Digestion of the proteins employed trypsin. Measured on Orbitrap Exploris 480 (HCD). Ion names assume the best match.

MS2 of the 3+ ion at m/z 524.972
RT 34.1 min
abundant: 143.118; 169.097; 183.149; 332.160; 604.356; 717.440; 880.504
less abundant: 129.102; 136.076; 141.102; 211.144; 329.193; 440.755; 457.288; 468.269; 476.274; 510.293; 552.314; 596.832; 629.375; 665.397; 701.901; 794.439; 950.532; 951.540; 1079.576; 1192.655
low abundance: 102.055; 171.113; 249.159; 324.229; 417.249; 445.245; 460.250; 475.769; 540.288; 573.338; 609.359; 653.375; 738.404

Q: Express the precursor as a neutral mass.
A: The expression (m/z − 1.00728) × 3 evaluates to 1571.894 Da.

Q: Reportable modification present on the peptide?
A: The answer is no.

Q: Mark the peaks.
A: imm E = 102.055, y(1)-H2O = 129.102, imm Y = 136.076, a(2) = 143.118, b(2) = 171.113, internal LPI = 324.229, y(12)+++ = 468.269, y(8)++ = 475.769, internal PILEG = 510.293, y(9)++ = 540.288, y(4) = 552.314, y(10)++ = 596.832, internal PILEGV = 609.359, y(11)++ = 653.375, y(5) = 665.397, y(12)++ = 701.901, y(6) = 794.439, y(8) = 950.532, y(9) = 1079.576, y(10) = 1192.655

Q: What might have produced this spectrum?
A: GLPILEGVELNKYK
ID confidence: almost certain